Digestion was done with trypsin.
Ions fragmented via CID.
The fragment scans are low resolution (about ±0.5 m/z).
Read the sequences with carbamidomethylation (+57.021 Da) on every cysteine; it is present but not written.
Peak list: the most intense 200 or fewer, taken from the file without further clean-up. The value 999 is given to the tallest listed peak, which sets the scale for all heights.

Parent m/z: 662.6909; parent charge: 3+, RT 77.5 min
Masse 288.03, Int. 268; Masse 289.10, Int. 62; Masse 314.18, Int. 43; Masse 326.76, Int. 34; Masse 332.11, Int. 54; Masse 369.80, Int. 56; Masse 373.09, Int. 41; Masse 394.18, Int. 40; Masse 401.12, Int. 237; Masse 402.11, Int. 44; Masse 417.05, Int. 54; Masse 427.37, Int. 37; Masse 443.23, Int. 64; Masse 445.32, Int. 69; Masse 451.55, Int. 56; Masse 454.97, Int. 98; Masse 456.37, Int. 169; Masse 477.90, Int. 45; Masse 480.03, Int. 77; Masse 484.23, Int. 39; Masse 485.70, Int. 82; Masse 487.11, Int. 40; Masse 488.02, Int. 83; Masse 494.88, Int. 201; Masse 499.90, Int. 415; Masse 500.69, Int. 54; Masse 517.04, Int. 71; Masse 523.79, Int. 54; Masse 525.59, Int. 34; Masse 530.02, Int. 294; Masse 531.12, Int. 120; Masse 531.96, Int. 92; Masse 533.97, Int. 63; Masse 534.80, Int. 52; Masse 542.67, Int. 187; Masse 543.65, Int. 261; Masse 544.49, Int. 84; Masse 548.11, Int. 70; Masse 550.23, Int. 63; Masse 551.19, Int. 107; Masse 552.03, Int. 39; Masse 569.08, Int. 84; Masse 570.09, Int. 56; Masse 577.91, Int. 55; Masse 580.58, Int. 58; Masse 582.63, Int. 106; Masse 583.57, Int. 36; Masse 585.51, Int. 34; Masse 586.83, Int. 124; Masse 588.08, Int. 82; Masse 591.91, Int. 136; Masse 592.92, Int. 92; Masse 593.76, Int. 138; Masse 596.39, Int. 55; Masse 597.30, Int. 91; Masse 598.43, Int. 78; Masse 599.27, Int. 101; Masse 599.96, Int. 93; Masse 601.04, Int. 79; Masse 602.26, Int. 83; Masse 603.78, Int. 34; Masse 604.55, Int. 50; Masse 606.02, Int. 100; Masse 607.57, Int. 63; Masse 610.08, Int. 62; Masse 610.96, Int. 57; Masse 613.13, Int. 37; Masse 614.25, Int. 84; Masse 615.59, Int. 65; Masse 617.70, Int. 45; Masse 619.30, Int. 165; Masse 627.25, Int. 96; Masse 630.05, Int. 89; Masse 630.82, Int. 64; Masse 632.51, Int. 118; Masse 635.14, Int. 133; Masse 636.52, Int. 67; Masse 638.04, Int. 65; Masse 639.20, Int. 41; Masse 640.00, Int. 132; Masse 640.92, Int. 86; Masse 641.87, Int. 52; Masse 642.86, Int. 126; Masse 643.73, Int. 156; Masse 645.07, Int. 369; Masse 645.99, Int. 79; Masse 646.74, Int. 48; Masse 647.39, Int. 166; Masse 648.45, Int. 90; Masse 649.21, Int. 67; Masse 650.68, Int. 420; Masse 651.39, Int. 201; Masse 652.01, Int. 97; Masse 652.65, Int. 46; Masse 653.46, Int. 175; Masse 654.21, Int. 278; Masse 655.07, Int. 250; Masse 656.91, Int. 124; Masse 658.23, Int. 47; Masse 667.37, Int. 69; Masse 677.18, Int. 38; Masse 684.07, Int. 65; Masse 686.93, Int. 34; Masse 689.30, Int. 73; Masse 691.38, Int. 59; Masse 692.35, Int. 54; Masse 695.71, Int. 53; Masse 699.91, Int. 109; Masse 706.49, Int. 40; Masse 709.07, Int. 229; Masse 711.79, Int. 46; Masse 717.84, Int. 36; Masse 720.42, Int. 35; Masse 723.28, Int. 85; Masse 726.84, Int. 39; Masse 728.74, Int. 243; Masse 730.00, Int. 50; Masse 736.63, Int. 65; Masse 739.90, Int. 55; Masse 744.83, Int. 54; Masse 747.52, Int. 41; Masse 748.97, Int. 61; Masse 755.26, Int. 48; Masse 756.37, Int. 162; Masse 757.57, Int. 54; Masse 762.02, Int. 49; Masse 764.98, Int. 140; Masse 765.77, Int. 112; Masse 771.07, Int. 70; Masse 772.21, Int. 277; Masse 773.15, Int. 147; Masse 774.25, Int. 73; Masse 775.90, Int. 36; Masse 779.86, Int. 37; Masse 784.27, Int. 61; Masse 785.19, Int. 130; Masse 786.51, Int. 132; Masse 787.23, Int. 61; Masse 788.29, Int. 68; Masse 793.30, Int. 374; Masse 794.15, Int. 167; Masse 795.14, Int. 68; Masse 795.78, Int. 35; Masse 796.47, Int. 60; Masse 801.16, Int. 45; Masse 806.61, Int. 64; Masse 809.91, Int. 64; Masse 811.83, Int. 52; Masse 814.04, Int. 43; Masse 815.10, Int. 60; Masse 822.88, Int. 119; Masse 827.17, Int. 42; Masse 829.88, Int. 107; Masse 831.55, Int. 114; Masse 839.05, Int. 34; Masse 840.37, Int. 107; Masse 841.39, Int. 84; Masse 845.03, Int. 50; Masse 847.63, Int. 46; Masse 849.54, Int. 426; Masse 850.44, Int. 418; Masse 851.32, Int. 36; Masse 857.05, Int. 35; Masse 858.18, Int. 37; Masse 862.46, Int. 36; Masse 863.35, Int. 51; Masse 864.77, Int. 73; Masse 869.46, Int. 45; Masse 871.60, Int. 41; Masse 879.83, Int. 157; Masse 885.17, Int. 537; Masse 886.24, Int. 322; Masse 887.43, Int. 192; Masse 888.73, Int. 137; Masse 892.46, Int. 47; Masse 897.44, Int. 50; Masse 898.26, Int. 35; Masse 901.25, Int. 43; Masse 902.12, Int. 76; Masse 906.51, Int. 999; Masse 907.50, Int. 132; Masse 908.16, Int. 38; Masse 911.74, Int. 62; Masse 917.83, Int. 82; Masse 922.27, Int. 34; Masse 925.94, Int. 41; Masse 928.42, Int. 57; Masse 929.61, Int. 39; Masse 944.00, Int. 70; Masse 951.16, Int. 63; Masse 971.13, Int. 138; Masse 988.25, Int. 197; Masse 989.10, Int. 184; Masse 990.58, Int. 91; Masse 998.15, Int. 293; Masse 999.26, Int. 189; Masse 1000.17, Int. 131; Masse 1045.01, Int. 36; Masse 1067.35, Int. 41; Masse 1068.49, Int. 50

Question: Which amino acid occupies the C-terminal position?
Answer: Arginine, written R.

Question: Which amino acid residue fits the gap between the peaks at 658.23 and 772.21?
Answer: Subtraction gives 113.98, which matches the residue mass of asparagine (N) (114.04).

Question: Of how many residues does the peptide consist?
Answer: 17 residues.

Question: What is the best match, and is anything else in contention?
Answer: LPFGEIEVLSENQELIR (confidence 99%)

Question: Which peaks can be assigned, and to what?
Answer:
288.03: y2 +IR
401.12: y3 +L
530.02: y4 +E
658.23: y5 +Q
772.21: y6 +N
901.25: y7 +E
988.25: y8 +S
551.19: y9++ +L
885.17: b8
499.90: b9++ +L
728.74: b13++
793.30: b14++ +E
849.54: b15++ +L
906.51: b16++ +I
402.11: y3 13C
531.12: y4 13C
773.15: y6 13C
886.24: b8 13C